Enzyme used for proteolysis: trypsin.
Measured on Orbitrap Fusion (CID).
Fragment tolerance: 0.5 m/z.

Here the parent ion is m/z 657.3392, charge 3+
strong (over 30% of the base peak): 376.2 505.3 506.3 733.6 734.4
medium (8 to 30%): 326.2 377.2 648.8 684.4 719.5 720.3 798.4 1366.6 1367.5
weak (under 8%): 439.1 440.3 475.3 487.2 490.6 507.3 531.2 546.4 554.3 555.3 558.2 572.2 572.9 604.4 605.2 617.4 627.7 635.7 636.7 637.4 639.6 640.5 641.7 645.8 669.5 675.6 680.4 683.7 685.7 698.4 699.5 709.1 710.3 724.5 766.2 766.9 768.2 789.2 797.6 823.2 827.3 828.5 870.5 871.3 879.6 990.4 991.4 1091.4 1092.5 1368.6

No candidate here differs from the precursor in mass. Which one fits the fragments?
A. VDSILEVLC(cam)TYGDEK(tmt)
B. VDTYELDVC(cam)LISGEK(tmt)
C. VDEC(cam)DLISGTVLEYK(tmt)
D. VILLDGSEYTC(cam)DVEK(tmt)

It is D, VILLDGSEYTC(cam)DVEK(tmt).

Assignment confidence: near certain
Matched peaks:
* 376.2 = y1
* 505.3 = y2
* 604.4 = y3
* 719.5 = y4
* 572.2 = y7 2+
* 636.7 = y8 2+
* 326.2 = b3
* 554.3 = b5
* 698.4 = b7
* 990.4 = b9
* 546.4 = b10 2+
* 1366.6 = b12
* 733.6 = b13 2+
* 377.2 = y1 isotope
* 506.3 = y2 isotope
* 720.3 = y4 isotope